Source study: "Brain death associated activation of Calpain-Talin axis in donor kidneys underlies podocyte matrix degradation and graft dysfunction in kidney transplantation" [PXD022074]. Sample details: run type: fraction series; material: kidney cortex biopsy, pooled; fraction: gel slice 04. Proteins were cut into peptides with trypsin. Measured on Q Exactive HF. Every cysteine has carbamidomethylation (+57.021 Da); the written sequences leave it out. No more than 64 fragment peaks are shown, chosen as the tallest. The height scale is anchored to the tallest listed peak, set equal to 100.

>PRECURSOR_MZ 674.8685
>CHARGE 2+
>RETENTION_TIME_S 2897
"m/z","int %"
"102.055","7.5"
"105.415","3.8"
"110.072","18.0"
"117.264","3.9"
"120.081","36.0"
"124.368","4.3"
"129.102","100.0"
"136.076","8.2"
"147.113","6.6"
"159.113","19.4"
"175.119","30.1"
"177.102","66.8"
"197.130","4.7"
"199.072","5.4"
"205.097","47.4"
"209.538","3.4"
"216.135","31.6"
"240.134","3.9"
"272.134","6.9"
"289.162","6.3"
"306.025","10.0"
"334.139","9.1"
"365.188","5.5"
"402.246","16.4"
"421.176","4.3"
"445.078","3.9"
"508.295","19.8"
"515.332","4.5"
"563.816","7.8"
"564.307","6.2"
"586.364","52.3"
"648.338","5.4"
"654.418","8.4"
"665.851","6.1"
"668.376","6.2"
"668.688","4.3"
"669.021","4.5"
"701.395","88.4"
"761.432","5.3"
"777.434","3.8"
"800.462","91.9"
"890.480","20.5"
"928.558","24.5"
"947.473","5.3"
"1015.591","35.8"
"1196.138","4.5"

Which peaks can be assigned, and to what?
Imm-E = 102.055 | Imm-F = 120.081 | y1 = 175.119 | a2 = 177.102 | b2 = 205.097 | int(SK) = 216.135 | y2-NH3 = 272.134 | y2 = 289.162 | b3 = 334.139 | y3 = 402.246 | b4 = 421.176 | y9++ = 508.295 | y4 = 515.332 | y10-H2O++ = 563.816 | y10-NH3++ = 564.307 | y5 = 586.364 | b6 = 648.338 | y6 = 701.395 | y7 = 800.462 | y8 = 928.558 | y9 = 1015.591

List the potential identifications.
GFESKVDAILNR
ID confidence: highly likely, 90%

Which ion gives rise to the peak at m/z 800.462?
m/z 800.462: y7, the last 7 residues (VDAILNR), charge 1+.

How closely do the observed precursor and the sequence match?
The error is +5.8 ppm relative to the theoretical m/z of 674.8646.